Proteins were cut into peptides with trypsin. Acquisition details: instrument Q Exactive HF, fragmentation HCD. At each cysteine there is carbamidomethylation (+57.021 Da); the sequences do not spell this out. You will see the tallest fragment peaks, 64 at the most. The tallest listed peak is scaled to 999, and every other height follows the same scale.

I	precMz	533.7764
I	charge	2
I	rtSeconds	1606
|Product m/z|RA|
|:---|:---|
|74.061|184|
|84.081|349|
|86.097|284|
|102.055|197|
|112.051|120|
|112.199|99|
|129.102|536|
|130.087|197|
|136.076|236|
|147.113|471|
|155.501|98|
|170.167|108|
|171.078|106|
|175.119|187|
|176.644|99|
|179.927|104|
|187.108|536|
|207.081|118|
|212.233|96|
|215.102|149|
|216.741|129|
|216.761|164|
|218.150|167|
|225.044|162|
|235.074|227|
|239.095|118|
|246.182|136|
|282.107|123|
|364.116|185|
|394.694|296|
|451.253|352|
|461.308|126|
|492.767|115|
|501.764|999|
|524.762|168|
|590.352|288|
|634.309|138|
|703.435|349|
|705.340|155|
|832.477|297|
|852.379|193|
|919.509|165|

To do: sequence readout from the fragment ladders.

The precursor is at m/z 533.7764, its charge is 2+, and its neutral mass is 1065.538 Da.

The y ions, taken from the C-terminus, build up from water plus a proton (19.018):
y1 147.113: +128.095 = K
y2 246.182: +99.069 = V
y4 461.308: +215.126 = a gap that could be K + S
y5 590.352: +129.044 = E
y6 703.435: +113.083 = L/I
y7 832.477: +129.042 = E
y8 919.509: +87.032 = S
From the final y ion to the full peptide (MH+): 147.04 = M(+15.99)

b series read N-terminus first; origin at a proton (1.007):
b2 235.074: +234.067 = a gap that could be M(+15.99) + S
b3 364.116: +129.042 = E

Putting the steps together: M(ox)SELE{215.126}VK. This is not a full sequence. Leu and Ile weigh the same, so both are written L.

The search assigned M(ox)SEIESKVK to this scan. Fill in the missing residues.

The gap of 215.126 is SK, calculated 215.127.
Its calculated mass is 1065.538 Da, and the precursor gives 1065.538.

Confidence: very strong, 99%
Peak assignments: y1-H2O = 129.102, y1 = 147.113, y8-H2O^2 = 451.253, imm. K-NH3 = 84.081, y6 = 703.435, y7 = 832.477, y5 = 590.352, imm. L/I = 86.097, b2 = 235.074, imm. E = 102.055, y1-NH3 = 130.087, b3 = 364.116, parent-H2O^2 = 524.762, y8 = 919.509, y2 = 246.182, y4 = 461.308, a2 = 207.081, b2-CH4SO = 171.078